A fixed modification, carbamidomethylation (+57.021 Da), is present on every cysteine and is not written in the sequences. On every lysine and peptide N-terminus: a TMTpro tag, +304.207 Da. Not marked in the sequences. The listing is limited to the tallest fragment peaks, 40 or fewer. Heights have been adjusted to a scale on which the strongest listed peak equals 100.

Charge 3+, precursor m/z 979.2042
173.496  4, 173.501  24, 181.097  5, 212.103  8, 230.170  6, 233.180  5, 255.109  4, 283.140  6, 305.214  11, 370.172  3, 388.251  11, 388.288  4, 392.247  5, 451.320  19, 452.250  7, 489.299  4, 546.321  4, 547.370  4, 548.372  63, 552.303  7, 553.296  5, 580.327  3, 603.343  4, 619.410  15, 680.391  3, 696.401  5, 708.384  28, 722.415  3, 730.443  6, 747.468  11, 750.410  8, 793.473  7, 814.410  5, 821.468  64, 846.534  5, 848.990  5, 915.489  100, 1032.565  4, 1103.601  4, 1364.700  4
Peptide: STSQIPNASSSPTALANGTVQAPK - 99%
Modifications: only the fixed ones
Bond coverage: 12 of 23
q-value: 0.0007
Source protein: 1-acylglycerol-3-phosphate O-acyltransferase 7 (Lysophosphatidic acid acyltransferase, eta) (Predicted) (Lpcat4, A6HP43)
Position in protein: 495-518
Organism: Rattus norvegicus
Precursor neutral mass: 2934.591 Da
Peaks accounted for: int(PN) = 212.103, int(PNA) = 283.140, tag ion = 305.214, int(PNAS) = 370.172, b1 = 392.247, y1 = 451.320, y2 = 548.372, b3 = 580.327, y3 = 619.410, a4 = 680.391, b4 = 708.384, y4-NH3 = 730.443, y4 = 747.468, a5 = 793.473, b5 = 821.468, y5 = 846.534, b7 = 1032.565, b8 = 1103.601, b11 = 1364.700

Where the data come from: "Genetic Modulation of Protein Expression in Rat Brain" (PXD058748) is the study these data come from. Organism of origin: Rattus norvegicus. Recorded for this sample: material: whole brain. Proteins were proteolysed with trypsin. Spectra from Orbitrap Fusion, fragmentation method HCD.